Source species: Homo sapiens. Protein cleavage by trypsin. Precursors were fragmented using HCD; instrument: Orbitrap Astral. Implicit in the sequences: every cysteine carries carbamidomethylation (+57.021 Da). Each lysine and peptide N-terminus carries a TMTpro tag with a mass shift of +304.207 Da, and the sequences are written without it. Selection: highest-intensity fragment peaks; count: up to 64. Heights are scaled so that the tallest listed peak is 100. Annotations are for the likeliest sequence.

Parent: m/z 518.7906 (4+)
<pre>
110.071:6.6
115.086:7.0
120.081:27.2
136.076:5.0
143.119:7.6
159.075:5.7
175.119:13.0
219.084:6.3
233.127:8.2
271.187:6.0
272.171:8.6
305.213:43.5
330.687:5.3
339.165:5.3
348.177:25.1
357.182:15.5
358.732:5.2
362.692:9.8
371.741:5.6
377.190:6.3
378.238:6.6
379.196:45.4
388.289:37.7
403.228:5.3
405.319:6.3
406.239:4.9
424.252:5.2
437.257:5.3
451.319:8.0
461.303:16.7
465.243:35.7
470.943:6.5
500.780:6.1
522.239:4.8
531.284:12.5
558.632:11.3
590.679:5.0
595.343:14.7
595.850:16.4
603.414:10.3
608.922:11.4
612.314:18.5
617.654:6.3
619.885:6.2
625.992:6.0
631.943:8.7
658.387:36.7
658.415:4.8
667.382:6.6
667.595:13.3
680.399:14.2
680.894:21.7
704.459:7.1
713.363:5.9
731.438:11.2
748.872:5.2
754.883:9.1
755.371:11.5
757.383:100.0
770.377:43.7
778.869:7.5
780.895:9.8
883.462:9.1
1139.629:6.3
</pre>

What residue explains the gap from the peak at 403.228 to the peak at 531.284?
Difference 128.056, in line with glutamine (Q) (residue mass 128.059).

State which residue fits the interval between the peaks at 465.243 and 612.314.
It works out to 147.071, which fits phenylalanine (F) (residue mass 147.068).

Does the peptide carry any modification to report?
No, nothing to report.

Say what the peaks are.
ion	m/z
y1	175.119
y3	403.228
y4	531.284
y6	757.383
y6 2+	379.196
y7 2+	595.343
y9 2+	680.399
b1	465.243
b2	612.314
b3	713.363
b4	770.377
b5	883.462
b6 2+	658.387
a1	437.257
int. TG	159.075
int. GLK	603.414
int. TGLK	704.459
immonium F	120.081
cleaved tag	305.213
y7 2+ iso1	595.850

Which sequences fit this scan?
CFTGLKPEQVER 99%

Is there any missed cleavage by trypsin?
None were missed.

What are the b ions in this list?
b1, b2, b3, b4, b5 and b6.

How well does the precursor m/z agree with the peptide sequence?
With a calculated m/z of 518.7918, the error comes to -2.3 ppm.